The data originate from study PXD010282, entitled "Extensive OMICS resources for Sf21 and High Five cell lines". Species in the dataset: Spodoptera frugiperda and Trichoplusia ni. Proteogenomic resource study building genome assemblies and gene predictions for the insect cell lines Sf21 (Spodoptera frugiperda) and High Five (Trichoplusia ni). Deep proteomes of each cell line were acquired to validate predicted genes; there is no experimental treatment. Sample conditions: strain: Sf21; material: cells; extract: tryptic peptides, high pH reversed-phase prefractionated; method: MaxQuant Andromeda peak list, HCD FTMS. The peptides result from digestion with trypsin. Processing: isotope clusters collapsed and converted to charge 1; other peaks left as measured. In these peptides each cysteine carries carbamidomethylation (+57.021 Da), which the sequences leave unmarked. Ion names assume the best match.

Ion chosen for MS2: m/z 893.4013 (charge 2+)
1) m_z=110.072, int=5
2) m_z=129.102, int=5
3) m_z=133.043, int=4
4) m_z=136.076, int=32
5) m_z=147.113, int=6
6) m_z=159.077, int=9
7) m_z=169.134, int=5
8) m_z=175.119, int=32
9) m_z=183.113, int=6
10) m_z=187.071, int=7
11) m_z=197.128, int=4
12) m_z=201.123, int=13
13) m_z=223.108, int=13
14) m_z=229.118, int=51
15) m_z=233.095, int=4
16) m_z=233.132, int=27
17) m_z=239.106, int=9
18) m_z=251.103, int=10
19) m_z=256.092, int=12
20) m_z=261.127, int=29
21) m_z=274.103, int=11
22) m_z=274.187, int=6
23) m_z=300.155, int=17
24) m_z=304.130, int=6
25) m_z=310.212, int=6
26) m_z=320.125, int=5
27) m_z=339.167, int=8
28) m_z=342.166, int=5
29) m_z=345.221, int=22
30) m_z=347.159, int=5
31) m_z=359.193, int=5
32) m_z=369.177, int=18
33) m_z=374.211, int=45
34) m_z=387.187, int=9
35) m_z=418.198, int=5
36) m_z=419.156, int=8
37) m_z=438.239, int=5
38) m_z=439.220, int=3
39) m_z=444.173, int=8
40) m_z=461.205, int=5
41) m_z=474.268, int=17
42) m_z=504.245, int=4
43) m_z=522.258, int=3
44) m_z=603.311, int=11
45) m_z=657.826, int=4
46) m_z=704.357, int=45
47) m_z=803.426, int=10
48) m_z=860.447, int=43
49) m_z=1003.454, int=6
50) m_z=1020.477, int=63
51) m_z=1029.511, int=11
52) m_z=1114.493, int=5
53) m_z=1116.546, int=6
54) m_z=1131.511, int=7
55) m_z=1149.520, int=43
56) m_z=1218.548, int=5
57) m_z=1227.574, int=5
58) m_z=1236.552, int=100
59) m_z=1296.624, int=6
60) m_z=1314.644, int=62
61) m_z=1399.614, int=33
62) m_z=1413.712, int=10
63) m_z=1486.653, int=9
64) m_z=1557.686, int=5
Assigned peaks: 175.119 [y1 +R]; 274.187 [y2 +V]; 345.221 [y3 +A]; 474.268 [y4 +E]; 603.311 [y5 +E]; 704.357 [y6 +T]; 803.426 [y7 +V]; 860.447 [y8 +G]; 1020.477 [y9 +C]; 1149.520 [y10 +E]; 1236.552 [y11 +S]; 1399.614 [y12 +Y]; 1486.653 [y13 +S]; 1557.686 [y14 +A]; 229.118 [b2 +LD]; 300.155 [b3 +A]; 387.187 [b4 +S]; 1003.454 [y9-NH3]; 1131.511 [y10-H2O]; 1218.548 [y11-H2O]; 369.177 [b4-H2O]; 201.123 [a2]; 359.193 [a4]; 159.077 [internal-AS]; 187.071 [internal-DA]; 223.108 [internal-SY-CO]; 251.103 [internal-SY]; 256.092 [internal-DAS-H2O]; 274.103 [internal-DAS]; 133.043 [C(cam) immonium]; 136.076 [Y immonium]
ID: LDASYSECGVTEEAVR
Chance of being right: 99%
PTMs: only the fixed ones
Error: -0.4 ppm
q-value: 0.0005